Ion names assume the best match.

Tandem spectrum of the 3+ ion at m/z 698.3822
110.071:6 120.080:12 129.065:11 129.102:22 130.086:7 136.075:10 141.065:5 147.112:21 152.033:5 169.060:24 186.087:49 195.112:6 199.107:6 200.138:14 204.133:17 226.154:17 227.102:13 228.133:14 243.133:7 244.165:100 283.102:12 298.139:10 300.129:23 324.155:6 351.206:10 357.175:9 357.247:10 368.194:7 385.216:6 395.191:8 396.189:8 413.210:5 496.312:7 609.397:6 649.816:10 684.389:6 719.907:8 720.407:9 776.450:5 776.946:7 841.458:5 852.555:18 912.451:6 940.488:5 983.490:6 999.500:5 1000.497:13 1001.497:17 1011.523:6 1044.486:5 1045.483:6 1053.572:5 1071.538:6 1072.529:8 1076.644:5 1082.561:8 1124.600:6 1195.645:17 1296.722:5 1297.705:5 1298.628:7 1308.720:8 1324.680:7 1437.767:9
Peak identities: {"110.071": "imm. H", "129.065": "int(AG)", "129.102": "y1-H2O", "130.086": "y1-NH3", "136.075": "imm. Y", "147.112": "y1", "169.060": "b2-NH3", "186.087": "b2", "200.138": "int(NL-CO)", "226.154": "y2-H2O", "228.133": "int(NL)", "243.133": "int(LE)", "244.165": "y2", "283.102": "b3-NH3", "300.129": "b3", "357.175": "int(NLE)", "357.247": "y3", "385.216": "a4", "396.189": "b4-NH3", "413.210": "b4", "496.312": "int(PVSLV)", "609.397": "int(PVSLVI)", "684.389": "y13(2+)", "719.907": "y14(2+)", "720.407": "y14(2+) isotope", "776.450": "y15(2+)", "776.946": "y15(2+) isotope", "852.555": "y8", "999.500": "b10-H2O", "1076.644": "y10", "1296.722": "y12"}
Putative peptide: GQNLELAAGYSHPVSLVIPK, probability 0.99
PTMs: none
Molecular formula: C95H153N25O28
Calculated monoisotopic mass: 2092.1317 Da
Precursor mass error: -3.3 ppm
Explained intensity: 63%
Cleavages seen: 12 of 19
Order not fixed by the main ion series: G1-Q2, G9-Y10, S11-H12, P13-V17

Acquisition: Proteins were digested with trypsin. The peptide ions were fragmented by HCD; the mass spectrometer was Orbitrap Exploris 480.